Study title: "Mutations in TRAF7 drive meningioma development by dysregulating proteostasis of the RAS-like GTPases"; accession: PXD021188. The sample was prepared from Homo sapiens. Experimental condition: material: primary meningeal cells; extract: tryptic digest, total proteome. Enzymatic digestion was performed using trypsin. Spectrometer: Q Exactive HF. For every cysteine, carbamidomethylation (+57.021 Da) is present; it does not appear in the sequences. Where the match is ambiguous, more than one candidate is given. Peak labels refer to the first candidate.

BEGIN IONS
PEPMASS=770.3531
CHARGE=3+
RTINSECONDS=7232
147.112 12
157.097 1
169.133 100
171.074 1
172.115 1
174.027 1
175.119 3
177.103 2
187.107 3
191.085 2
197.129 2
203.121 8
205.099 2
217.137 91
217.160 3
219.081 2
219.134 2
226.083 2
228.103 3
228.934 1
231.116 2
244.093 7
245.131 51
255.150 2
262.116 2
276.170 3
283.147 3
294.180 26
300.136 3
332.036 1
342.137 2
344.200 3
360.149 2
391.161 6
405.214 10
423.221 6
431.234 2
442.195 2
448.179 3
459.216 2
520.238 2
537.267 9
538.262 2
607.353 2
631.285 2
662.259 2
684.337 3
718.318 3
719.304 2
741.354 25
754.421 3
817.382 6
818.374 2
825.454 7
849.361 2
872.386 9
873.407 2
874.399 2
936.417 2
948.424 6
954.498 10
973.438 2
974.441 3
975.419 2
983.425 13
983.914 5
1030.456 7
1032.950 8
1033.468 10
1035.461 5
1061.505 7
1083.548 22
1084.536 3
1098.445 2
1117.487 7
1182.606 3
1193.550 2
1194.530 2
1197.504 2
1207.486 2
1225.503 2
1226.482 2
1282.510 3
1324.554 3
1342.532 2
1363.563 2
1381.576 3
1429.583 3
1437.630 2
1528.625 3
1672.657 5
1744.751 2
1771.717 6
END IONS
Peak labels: [(147.112, "y1"), (294.180, "y2"), (423.221, "y3"), (537.267, "y4"), (684.337, "y5"), (741.354, "y6"), (872.386, "y7"), (973.438, "y8"), (1030.456, "y9"), (1117.487, "y10"), (1363.563, "y12"), (874.399, "y15^2"), (983.425, "y17^2"), (1032.950, "y18^2"), (245.131, "b2"), (344.200, "b3"), (431.234, "b4"), (1061.505, "b9"), (1437.630, "b13"), (276.170, "y2-H2O"), (405.214, "y3-H2O"), (520.238, "y4-NH3"), (974.441, "y17-H2O^2"), (631.285, "b11-H2O^2"), (217.137, "a2"), (177.103, "internal GF-CO"), (187.107, "internal VS"), (191.085, "internal SM-CO"), (203.121, "internal MV-CO"), (205.099, "internal GF"), (219.081, "internal SM"), (226.083, "internal NE-H2O"), (231.116, "internal MV"), (244.093, "internal NE"), (262.116, "internal FN"), (391.161, "internal FNE"), (448.179, "internal GFNE")]
Candidate: LMVSMLDRDMSGTMGFNEFK
P(correct): 99%
Modifications: none
Explained intensity: 55%
Bonds covered: 16 of 19
Protein match: Sorcin (SRI, P30626)
Protein positions: 77-96
Protein's organism: Homo sapiens
Residues the ladder does not order: L1-M2, L6-R8